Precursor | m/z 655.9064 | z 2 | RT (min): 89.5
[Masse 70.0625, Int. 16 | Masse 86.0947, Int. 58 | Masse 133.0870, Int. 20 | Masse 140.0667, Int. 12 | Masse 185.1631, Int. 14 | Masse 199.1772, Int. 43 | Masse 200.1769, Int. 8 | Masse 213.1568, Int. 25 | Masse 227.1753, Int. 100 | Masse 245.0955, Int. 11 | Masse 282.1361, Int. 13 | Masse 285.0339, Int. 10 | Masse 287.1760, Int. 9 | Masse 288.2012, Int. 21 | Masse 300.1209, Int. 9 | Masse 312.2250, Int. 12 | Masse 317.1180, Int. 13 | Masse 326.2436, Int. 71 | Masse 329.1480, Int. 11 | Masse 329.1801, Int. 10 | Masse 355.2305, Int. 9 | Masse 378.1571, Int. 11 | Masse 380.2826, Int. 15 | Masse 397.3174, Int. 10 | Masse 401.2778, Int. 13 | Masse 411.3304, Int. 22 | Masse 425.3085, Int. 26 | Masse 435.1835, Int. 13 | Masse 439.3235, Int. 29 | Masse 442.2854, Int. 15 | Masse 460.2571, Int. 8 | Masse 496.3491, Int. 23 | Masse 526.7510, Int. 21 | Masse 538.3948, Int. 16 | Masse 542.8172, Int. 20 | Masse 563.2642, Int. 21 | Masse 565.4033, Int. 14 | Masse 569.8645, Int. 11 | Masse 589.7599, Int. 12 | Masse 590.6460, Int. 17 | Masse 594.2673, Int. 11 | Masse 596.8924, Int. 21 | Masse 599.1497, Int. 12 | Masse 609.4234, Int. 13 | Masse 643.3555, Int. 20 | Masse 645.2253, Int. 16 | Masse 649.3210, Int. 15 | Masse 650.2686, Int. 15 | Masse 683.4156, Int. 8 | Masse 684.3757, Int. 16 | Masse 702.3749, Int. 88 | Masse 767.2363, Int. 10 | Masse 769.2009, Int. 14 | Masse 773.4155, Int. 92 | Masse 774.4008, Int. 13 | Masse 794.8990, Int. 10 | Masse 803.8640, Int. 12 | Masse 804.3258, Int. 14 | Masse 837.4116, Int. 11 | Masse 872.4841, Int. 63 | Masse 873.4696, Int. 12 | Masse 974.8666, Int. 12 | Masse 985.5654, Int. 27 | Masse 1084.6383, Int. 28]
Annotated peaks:
b2 227.1753
y7 773.4155
y6 702.3749
b3 326.2436
y8 872.4841
L/I immonium 86.0947
a2 199.1772
b4 439.3235
y10 1084.6383
y9 985.5654
LVLV internal 425.3085
a4 411.3304
y2 288.2012
y10++ 542.8172
y6-H2O 684.3757
b5 538.3948
b6 609.4234
VLV internal 312.2250
Interpretation: ILVLVAGEDILR, 99%
Chemical formula: C60H107N15O17
Precursor mass error: +1.0 ppm
Share of listed intensity explained: 55%
Backbone bonds with an ion: 6 of 11
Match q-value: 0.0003
Protein: Putative carboxylesterase 2 (L484_003376, W9QXL6)
Location: 257-268
Order not shown by the fragments: G7-I10, L11-R12

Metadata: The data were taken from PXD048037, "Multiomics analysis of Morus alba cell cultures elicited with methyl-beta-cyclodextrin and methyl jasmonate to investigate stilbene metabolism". The origin of the sample is Morus alba. Protease: trypsin. The instrument was 6550 iFunnel Q-TOF LC/MS, and the fragmentation method was CID.